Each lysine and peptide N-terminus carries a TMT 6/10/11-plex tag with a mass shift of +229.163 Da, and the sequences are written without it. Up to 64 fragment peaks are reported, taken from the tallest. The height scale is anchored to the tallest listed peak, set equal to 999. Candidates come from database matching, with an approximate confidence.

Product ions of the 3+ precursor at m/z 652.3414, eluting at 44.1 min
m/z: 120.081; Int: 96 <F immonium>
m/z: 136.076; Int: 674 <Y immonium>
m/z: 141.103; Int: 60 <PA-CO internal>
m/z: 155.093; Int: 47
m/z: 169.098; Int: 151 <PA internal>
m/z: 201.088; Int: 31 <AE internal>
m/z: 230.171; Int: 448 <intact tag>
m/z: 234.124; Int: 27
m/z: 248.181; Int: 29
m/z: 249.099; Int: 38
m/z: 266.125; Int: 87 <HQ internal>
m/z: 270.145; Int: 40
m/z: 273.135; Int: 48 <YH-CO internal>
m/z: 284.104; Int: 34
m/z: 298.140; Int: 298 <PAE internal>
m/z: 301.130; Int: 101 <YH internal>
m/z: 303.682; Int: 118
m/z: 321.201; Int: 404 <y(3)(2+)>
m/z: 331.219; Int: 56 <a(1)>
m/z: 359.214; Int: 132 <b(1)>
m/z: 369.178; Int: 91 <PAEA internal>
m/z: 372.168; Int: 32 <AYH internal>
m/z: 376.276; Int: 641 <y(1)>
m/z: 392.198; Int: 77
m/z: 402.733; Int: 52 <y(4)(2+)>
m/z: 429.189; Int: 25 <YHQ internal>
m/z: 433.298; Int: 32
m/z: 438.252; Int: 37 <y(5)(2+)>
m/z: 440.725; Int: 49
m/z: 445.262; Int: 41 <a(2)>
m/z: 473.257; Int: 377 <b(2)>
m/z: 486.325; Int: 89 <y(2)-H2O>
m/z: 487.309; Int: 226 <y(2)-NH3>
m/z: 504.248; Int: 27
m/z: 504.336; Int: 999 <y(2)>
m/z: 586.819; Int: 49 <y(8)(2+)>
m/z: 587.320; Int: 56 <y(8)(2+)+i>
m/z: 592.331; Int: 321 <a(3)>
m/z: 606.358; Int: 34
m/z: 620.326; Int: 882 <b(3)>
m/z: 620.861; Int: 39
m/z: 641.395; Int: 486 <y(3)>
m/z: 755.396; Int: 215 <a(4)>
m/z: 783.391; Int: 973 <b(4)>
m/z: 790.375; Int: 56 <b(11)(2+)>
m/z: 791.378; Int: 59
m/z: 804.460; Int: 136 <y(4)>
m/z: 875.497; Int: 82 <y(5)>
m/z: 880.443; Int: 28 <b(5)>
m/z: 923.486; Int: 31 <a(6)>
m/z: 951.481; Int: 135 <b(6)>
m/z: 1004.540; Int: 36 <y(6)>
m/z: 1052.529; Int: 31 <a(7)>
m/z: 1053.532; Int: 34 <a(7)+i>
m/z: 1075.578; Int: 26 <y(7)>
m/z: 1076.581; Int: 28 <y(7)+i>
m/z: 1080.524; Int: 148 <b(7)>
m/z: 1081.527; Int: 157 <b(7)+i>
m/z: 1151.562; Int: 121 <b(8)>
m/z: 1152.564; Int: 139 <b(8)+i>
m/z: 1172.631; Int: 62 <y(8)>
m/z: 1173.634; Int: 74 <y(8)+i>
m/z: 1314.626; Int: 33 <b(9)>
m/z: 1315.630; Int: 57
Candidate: ENFYPAEAYHQK (near certain, 99%)
Modifications: only the fixed ones
Calculated mass: 1953.9991 Da
Precursor mass error: +1.7 ppm
Precursor neutral mass: 1954.002 Da
Order not fixed by the main ion series: none

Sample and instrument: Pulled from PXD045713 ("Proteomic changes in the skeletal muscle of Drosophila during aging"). The sample derives from Drosophila melanogaster. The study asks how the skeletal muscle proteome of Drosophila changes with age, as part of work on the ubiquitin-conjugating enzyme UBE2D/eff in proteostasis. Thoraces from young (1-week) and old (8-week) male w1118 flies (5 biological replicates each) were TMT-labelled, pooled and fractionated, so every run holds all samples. Conditions of this sample: run type: fraction series; strain: w1118; material: thorax (skeletal muscle), male; mixed conditions: age 1 week and 8 weeks; fraction: 14. Protease: trypsin. Instrument and fragmentation method: Orbitrap Fusion, HCD.